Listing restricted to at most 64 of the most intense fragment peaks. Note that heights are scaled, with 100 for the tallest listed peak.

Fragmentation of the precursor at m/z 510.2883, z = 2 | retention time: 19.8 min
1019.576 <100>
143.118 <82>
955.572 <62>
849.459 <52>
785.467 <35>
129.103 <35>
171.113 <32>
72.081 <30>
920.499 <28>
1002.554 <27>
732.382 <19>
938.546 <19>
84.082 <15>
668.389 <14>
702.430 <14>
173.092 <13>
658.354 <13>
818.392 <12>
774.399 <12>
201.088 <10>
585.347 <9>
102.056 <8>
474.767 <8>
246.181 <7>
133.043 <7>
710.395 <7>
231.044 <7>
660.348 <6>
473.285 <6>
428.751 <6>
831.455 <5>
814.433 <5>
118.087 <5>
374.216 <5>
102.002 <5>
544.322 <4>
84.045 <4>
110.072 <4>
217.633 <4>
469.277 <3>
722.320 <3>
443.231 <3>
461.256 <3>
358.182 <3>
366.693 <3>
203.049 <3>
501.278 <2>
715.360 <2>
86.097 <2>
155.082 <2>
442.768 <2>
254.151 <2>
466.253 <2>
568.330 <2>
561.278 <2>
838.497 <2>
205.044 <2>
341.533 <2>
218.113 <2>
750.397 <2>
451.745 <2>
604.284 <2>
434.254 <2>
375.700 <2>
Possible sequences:
1) AVM[Oxidation]SRVNKV (99%)
Modified residues: oxidation on M3
Elemental formula: C42H78N14O13S
Calculated monoisotopic mass: 1018.5594 Da
Precursor error: +2.6 ppm
Cleavages seen: 7 of 8
Source protein: Translation initiation factor eIF2B subunit beta (EIF2B2, P49770)
Taxon: Homo sapiens
Observed mass: 1018.562 Da
Residues whose order the peaks leave open: S4-R5
Annotation:
1019.576 <100> (?)
143.118 <82> (a2+)
955.572 <62> (?)
849.459 <52> (y7+)
785.467 <35> (y7-CH4SO+)
129.103 <35> (?)
171.113 <32> (b2+)
72.081 <30> (V immonium)
920.499 <28> (?)
1002.554 <27> (?)
732.382 <19> (?)
938.546 <19> (?)
84.082 <15> (K-NH3 immonium)
668.389 <14> (?)
702.430 <14> (y6+)
173.092 <13> (?)
658.354 <13> (?)
818.392 <12> (?)
774.399 <12> (b7+)
201.088 <10> (?)
585.347 <9> (?)
102.056 <8> (?)
474.767 <8> (y8++)
246.181 <7> (y2+)
133.043 <7> (?)
710.395 <7> (b7-CH4SO+)
231.044 <7> (?)
660.348 <6> (b6+)
473.285 <6> (?)
428.751 <6> (?)
831.455 <5> (y7-H2O+)
814.433 <5> (?)
118.087 <5> (y1+)
374.216 <5> (?)
102.002 <5> (?)
544.322 <4> (?)
84.045 <4> (?)
110.072 <4> (?)
217.633 <4> (?)
469.277 <3> (?)
722.320 <3> (?)
443.231 <3> (b8-NH3++)
461.256 <3> (?)
358.182 <3> (?)
366.693 <3> (?)
203.049 <3> (?)
501.278 <2> (prec-H2O++)
715.360 <2> (?)
86.097 <2> (?)
155.082 <2> (?)
442.768 <2> (y8-CH4SO++)
254.151 <2> (b3-CH4SO+)
466.253 <2> (y8-NH3++)
568.330 <2> (?)
561.278 <2> (b5+)
838.497 <2> (?)
205.044 <2> (?)
341.533 <2> (?)
218.113 <2> (?)
750.397 <2> (?)
451.745 <2> (b8++)
604.284 <2> (?)
434.254 <2> (?)
375.700 <2> (?)

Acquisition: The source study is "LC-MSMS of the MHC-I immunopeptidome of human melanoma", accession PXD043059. The sample under study is from Homo sapiens. Protease: none. The data come from orbitrap.